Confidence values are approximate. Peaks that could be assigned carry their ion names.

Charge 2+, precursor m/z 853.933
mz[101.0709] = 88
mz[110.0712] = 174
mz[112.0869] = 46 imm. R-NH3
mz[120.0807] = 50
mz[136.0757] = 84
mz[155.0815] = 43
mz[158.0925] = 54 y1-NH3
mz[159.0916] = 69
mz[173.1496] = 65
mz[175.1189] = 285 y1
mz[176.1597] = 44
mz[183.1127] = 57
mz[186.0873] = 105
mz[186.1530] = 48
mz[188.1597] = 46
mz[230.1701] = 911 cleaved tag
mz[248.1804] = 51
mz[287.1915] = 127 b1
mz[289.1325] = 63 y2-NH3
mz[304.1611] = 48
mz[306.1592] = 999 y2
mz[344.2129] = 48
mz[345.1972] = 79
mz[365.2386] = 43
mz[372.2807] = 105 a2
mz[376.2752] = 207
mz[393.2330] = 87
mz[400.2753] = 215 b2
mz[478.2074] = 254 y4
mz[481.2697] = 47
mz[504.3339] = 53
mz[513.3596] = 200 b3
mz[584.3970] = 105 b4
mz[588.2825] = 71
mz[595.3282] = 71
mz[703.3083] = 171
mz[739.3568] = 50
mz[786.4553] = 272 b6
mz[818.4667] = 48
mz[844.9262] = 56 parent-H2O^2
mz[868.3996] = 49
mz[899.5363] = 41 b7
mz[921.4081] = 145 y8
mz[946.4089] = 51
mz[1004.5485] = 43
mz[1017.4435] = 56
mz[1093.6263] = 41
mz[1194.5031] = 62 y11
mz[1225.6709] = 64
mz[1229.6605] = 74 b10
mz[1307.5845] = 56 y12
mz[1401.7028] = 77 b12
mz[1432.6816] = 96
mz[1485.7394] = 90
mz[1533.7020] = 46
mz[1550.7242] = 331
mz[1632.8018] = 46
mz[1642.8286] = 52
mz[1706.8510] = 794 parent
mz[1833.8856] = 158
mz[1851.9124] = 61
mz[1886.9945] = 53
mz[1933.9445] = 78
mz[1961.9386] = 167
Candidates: {"[TMT6plex]-GLLASDLNTDGDMR": 0.99}
Mods: a TMT 6/10/11-plex tag on the N-terminus
Intensity explained: 59%
Cleavages seen: 9 of 13
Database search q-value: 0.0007
Protein match: Transcriptional repressor p66-alpha (GATAD2A, Q86YP4)
Species: Homo sapiens
Order taken from the database: S5-D6, N8-D10, G11-D12

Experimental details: Species of origin: Homo sapiens. Conditions of this sample: material: esophageal biopsy; multiplexed: Barrett's esophagus, paired adjacent normal and non-Barrett's control biopsies. Digestion was done with trypsin. Instrument used: Q Exactive HF-X. Charge deconvolution was applied to those fragments whose charge was readable.